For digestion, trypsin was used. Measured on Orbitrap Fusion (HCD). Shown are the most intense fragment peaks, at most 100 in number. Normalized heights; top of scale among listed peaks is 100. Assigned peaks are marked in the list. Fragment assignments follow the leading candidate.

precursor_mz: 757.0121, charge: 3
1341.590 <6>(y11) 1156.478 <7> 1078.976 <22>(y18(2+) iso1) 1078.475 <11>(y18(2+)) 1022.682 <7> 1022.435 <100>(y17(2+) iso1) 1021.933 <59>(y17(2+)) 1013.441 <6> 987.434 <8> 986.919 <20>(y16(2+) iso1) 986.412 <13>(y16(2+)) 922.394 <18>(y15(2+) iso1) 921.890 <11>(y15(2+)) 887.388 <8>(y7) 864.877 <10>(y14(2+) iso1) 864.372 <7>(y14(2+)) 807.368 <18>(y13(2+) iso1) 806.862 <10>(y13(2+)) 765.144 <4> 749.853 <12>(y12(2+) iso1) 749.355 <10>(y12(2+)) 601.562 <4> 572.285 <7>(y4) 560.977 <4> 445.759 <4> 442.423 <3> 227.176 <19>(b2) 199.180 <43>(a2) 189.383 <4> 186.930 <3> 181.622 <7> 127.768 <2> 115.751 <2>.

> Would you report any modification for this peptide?
No, nothing to report.

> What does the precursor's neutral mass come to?
Result 2268.014 Da; calc: (m/z − 1.00728) × 3.

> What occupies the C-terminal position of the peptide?
R (arginine).

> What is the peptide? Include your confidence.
{"LLAEDDDRPELDEGEFYSR": "99%"}

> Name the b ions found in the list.
b2.

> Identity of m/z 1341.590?
The ion y11 gives the peak at m/z 1341.590; it corresponds to the last 11 residues (PELDEGEFYSR), charge 1+.

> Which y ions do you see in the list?
y4, y7, y11, y12, y13, y14, y15, y16, y17 and y18.

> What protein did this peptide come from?
16S rRNA processing protein RimM family (C24_LOCUS24707, A0A5S9YCN4), residues 165 to 183; it is shared, with other genes numbering 3.